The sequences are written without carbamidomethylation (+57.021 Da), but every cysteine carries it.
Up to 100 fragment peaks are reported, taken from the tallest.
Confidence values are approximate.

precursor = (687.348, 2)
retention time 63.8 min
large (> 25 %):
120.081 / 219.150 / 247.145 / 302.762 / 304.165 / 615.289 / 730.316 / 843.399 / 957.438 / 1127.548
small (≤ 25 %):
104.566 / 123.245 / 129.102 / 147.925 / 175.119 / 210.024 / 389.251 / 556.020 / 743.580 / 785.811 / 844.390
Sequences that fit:
1. VFGLNLDYNYR [99%]
Share of listed intensity explained: 80%; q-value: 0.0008
Fragment ions:
120.081 Imm-F
175.119 y1
219.150 a2
247.145 b2
304.165 b3
615.289 y4
730.316 y5
843.399 y6
957.438 y7
1127.548 y9

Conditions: Digestion enzyme: trypsin.